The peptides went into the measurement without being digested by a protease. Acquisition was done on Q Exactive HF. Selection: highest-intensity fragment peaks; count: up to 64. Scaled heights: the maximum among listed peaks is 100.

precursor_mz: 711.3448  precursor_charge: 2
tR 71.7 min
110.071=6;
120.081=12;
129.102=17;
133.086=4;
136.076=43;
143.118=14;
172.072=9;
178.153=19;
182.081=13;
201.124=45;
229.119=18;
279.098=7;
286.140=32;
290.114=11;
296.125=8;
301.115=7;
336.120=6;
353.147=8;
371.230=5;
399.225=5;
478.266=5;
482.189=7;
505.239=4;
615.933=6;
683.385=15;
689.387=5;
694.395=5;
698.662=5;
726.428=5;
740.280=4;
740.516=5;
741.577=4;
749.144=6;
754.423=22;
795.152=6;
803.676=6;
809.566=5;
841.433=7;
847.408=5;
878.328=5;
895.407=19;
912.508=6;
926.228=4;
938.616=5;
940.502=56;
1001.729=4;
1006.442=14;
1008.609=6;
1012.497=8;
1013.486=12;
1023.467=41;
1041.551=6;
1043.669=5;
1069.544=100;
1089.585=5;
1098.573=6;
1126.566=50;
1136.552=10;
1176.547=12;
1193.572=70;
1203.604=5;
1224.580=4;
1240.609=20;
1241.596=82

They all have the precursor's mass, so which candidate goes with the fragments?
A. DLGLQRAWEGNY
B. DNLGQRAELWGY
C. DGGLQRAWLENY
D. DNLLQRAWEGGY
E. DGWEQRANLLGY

Answer: A
Ion matches (b and y): 17 for A, 2 for B, 4 for C, 4 for D and 2 for E.

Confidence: almost certain
Annotated peaks: y1+ (182.081) | y2+ (296.125) | y3+ (353.147) | y4+ (482.189) | y7+ (895.407) | y8+ (1023.467) | y9+ (1136.552) | y10+ (1193.572) | b2+ (229.119) | b3+ (286.140) | b4+ (399.225) | b6+ (683.385) | b7+ (754.423) | b8+ (940.502) | b9+ (1069.544) | b10+ (1126.566) | b11+ (1240.609) | y2-NH3+ (279.098) | y3-NH3+ (336.120) | y8-NH3+ (1006.442) | y10-NH3+ (1176.547) | a2+ (201.124) | a4+ (371.230) | a7+ (726.428) | a8+ (912.508) | a9+ (1041.551) | a10+ (1098.573) | int. GN (172.072) | int. EGN (301.115) | imm Y (136.076)